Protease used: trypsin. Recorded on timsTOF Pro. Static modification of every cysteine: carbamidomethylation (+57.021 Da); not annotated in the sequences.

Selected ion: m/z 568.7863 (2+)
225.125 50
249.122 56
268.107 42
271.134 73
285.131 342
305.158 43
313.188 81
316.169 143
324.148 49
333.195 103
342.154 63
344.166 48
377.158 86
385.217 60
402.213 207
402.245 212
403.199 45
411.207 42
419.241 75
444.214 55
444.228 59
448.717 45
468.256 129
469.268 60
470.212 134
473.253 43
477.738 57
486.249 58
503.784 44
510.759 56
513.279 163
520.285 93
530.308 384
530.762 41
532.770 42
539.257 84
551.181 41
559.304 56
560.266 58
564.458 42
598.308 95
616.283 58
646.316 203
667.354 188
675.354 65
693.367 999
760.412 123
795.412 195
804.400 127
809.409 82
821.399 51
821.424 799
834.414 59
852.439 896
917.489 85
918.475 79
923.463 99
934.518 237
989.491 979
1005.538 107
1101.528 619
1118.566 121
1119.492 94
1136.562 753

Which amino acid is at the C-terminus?
Arginine, written R.

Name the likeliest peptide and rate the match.
FHGQFTPFR (99%)

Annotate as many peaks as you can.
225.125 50 ?
249.122 56 ?
268.107 42 ?
271.134 73 ?
285.131 342 b2+
305.158 43 y2-NH3+
313.188 81 ?
316.169 143 ?
324.148 49 b3-H2O+
333.195 103 ?
342.154 63 b3+
344.166 48 ?
377.158 86 ?
385.217 60 ?
402.213 207 y3-NH3+
402.245 212 ?
403.199 45 ?
411.207 42 ?
419.241 75 y3+
444.214 55 ?
444.228 59 ?
448.717 45 ?
468.256 129 ?
469.268 60 ?
470.212 134 b4+
473.253 43 ?
477.738 57 ?
486.249 58 y8-H2O++
503.784 44 ?
510.759 56 ?
513.279 163 ?
520.285 93 y4+
530.308 384 ?
530.762 41 ?
532.770 42 ?
539.257 84 ?
551.181 41 ?
559.304 56 ?
560.266 58 precursor-NH3++
564.458 42 ?
598.308 95 ?
616.283 58 ?
646.316 203 ?
667.354 188 y5+
675.354 65 ?
693.367 999 ?
760.412 123 ?
795.412 195 y6+
804.400 127 ?
809.409 82 ?
821.399 51 ?
821.424 799 ?
834.414 59 y7-H2O+
852.439 896 y7+
917.489 85 ?
918.475 79 ?
923.463 99 ?
934.518 237 ?
989.491 979 y8+
1005.538 107 ?
1101.528 619 ?
1118.566 121 ?
1119.492 94 ?
1136.562 753 precursor+

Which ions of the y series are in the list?
y3, y4, y5, y6, y7 and y8.